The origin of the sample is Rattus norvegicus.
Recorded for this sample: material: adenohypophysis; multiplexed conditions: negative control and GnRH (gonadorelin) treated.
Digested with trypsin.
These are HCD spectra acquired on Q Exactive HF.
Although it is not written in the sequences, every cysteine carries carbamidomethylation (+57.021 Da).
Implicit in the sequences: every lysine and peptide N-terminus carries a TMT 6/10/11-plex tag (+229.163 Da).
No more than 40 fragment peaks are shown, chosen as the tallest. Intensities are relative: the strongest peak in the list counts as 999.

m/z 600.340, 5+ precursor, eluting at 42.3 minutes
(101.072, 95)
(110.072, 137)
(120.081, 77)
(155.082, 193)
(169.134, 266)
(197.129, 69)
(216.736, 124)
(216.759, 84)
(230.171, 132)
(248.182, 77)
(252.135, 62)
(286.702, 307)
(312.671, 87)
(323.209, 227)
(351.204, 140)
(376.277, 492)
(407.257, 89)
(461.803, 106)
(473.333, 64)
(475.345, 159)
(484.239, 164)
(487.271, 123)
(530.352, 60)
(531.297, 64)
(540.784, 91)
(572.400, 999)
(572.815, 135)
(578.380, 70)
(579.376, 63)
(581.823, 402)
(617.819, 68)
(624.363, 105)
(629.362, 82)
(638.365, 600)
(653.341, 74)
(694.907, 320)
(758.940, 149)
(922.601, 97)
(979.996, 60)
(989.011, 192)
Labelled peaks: {"101.072": "imm Q", "155.082": "internal-PG", "169.134": "internal-VP-CO", "197.129": "internal-VP", "230.171": "whole tag", "252.135": "internal-PGP", "286.702": "y3++", "351.204": "internal-VPGP", "376.277": "y1", "461.803": "y7++", "475.345": "y2", "531.297": "b5++", "572.400": "y3", "572.815": "b6-H2O++", "581.823": "b6++", "624.363": "y10-H2O++", "629.362": "b7-H2O++", "638.365": "b7++", "694.907": "b8++", "758.940": "b9++", "922.601": "y7", "979.996": "b13-H2O++", "989.011": "b13++"}
Sequences that fit:
- KESEETIIQTDEDVPGPVPVK, probability 99%
Mods: only the fixed ones; Calculated monoisotopic mass: 2996.6526 Da; Intensity explained: 76%; Cleavages seen: 10 of 20; Protein's organism: Rattus norvegicus; Observed mass: 2996.664 Da